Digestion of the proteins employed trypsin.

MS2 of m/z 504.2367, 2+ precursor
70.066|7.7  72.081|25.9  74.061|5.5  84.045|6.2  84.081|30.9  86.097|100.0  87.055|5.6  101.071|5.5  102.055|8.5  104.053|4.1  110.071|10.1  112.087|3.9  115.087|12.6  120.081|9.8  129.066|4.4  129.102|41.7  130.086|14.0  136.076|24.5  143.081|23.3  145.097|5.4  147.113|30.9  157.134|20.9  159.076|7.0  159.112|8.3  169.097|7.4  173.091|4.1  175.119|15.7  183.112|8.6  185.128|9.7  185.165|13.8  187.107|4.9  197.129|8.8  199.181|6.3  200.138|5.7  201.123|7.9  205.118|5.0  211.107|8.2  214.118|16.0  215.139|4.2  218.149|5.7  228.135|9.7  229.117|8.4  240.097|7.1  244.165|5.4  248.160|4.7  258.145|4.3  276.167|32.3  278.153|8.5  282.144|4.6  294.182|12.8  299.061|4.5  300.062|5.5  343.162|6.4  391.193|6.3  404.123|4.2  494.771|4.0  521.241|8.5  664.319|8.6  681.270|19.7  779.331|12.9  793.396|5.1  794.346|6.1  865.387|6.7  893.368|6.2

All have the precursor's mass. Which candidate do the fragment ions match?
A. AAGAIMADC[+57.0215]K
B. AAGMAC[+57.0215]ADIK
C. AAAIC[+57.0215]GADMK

C, which is AAAIC[+57.0215]GADMK. Count the b and y ions that match: 3 for A, 3 for B and 8 for C.

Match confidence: secure
Fragment ions:
147.11: y1
278.15: y2
521.24: y5
681.27: y6
794.35: y7
865.39: y8
143.08: b2
214.12: b3
129.10: y1-H2O
130.09: y1-NH3
115.09: a2
404.12: internal-C[+57.0215]GAD
84.08: imm(K-NH3)
86.10: imm(L/I)
104.05: imm(M)